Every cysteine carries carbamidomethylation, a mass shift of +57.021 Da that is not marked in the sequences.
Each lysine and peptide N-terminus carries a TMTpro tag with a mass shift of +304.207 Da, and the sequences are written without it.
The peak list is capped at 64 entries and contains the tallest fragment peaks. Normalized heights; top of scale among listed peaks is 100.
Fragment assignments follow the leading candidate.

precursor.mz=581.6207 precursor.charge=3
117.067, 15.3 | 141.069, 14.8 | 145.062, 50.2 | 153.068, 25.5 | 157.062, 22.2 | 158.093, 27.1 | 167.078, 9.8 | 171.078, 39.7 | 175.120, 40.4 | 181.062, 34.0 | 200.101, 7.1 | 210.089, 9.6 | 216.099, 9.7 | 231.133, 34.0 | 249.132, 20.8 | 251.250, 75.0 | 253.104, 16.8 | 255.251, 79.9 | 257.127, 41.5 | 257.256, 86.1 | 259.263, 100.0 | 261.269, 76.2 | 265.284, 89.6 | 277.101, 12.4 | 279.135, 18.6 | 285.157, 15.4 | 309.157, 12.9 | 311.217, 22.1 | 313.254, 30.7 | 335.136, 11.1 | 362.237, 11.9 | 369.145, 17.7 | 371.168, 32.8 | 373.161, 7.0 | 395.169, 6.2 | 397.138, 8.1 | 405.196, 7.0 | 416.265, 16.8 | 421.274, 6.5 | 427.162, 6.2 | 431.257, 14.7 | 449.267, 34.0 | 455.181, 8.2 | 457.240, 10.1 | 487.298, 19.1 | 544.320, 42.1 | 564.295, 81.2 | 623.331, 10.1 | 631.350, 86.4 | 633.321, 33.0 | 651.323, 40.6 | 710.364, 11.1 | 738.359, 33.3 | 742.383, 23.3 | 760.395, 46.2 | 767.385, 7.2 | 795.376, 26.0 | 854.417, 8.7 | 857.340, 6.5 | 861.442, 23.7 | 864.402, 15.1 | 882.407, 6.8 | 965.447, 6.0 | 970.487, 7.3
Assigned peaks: 175.120 y1 +R; 416.265 y4 +GAI; 487.298 y5 +A; 544.320 y6 +G; 631.350 y7 +S; 760.395 y8 +E; 861.442 y9 +T; 362.237 b1 +G; 449.267 b2 +S; 564.295 b3 +D; 651.323 b4 +S; 738.359 b5 +S; 795.376 b6 +G; 882.407 b7 +S; 158.093 y1-NH3; 742.383 y8-H2O; 431.257 b2-H2O; 633.321 b4-H2O; 864.402 b7-H2O; 965.447 b8-H2O; 421.274 a2; 623.331 a4; 710.364 a5; 767.385 a6; 854.417 a7; 200.101 AGA internal; 216.099 SGA internal
Best match: GSDSSGSTESGAGAIR - 0.99
PTMs: only the fixed ones; Theoretical neutral mass: 1741.8403 Da; Explained intensity: 39%; Bonds covered: 13 of 15; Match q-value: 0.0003; Protein: ATPase inhibitor, mitochondrial (Atp5if1, G3H1Z3); Cleavage: one end was not made by the enzyme; Order not shown by the fragments: G13-I15

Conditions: Sample origin: Cricetulus griseus. Sample conditions: run type: fraction series; strain: CHO-K1 GS; material: cells; extract: tryptic peptides, high pH reversed-phase fraction; fraction: fraction 1. Protein cleavage by trypsin. Which instrument? timsTOF Pro.